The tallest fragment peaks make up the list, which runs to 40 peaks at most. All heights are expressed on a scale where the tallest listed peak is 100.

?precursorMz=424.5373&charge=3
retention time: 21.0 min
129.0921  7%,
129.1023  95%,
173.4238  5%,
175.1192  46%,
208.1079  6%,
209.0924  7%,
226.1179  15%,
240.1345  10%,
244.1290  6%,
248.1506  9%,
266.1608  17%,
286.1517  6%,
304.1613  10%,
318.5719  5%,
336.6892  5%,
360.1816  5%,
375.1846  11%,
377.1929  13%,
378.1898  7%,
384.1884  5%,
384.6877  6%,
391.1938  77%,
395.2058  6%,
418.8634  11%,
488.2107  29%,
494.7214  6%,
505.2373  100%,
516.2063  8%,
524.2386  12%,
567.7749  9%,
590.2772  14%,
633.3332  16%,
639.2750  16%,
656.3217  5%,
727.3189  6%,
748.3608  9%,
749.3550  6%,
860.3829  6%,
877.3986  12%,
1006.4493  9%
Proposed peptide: HKEEDKNSER - confident, 99%
Elemental formula: C50H82N18O21
Precursor error: -0.1 ppm
Explained intensity: 67%
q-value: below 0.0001
Species: Homo sapiens
Stretches of unproven order: none
Fragment assignments: {"y1": 175.1192, "internal-DK": 244.1290, "b2-H2O": 248.1506, "b2": 266.1608, "y2-H2O": 286.1517, "y2": 304.1613, "b6-H2O^2": 375.1846, "b3-H2O": 377.1929, "b6^2": 384.1884, "y3": 391.1938, "b3": 395.2058, "parent-NH3^3": 418.8634, "y4-NH3": 488.2107, "y8-H2O^2": 494.7214, "y4": 505.2373, "y9^2": 567.7749, "y5": 633.3332, "b5": 639.2750, "y6": 748.3608, "b6-H2O": 749.3550, "y7-NH3": 860.3829, "y7": 877.3986, "y8": 1006.4493}

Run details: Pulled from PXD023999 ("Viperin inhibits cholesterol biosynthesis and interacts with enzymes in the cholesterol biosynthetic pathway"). The material is from Homo sapiens. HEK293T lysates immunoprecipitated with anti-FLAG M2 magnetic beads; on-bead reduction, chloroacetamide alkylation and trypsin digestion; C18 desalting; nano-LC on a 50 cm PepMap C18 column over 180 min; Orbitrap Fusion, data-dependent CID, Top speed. Experimental condition: strain: HEK293T; material: cells; genotype: 3x-FLAG empty vector; treatment: anti-FLAG pull-down; extract: anti-FLAG immunoprecipitation. Proteins were subjected to digestion with trypsin. MS2 spectra: HCD, acquired on Orbitrap Fusion.